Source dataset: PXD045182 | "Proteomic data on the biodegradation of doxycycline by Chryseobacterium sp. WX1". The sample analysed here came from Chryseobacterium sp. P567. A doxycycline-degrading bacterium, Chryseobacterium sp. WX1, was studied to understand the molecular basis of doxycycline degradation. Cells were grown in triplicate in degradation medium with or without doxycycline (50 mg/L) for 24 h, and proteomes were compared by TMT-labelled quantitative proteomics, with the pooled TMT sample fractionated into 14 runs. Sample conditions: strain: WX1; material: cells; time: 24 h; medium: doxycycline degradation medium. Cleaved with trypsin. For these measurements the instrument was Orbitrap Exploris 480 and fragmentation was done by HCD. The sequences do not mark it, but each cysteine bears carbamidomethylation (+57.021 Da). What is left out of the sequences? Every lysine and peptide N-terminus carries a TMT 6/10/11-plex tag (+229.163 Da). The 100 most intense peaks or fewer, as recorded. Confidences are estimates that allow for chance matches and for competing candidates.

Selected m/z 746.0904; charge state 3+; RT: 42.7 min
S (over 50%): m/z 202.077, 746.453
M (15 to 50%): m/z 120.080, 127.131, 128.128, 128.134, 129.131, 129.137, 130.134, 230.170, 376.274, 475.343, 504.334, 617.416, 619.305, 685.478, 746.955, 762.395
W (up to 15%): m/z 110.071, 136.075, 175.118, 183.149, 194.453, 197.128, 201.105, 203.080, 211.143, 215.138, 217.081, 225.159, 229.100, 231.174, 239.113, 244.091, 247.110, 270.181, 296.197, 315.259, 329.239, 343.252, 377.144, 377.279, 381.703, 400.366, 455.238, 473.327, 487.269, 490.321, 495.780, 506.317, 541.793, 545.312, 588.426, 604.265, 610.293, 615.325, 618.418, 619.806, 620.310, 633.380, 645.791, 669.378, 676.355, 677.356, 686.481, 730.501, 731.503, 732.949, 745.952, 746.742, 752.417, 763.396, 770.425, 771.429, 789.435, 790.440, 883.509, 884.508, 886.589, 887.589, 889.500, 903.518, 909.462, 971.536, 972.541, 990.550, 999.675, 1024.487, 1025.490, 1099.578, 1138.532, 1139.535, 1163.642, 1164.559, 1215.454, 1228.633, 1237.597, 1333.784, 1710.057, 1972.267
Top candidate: EGAQFFDNVIGVILQK
How sure: very likely, 90%
Precursor error: -7.8 ppm | Share of listed intensity explained: 43% | Bond coverage: 12 of 15 | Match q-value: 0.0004 | Measured neutral mass: 2235.249 Da
What each peak is: 376.274 (y1) | 504.334 (y2) | 617.416 (y3) | 730.501 (y4) | 886.589 (y6) | 999.675 (y7) | 487.269 (b3) | 615.325 (b4) | 762.395 (b5) | 909.462 (b6) | 1024.487 (b7) | 1138.532 (b8) | 1237.597 (b9) | 270.181 (internal VIG) | 377.144 (internal FDN) | 120.080 (imm F) | 230.170 (whole tag) | 127.131 (tag reporter) | 128.128 (tag reporter) | 128.134 (tag reporter) | 129.131 (tag reporter) | 129.137 (tag reporter) | 130.134 (tag reporter) | 231.174 (whole tag 13C) | 377.279 (y1 13C) | 618.418 (y3 13C) | 731.503 (y4 13C) | 763.396 (b5 13C) | 887.589 (y6 13C) | 1025.490 (b7 13C) | 1139.535 (b8 13C)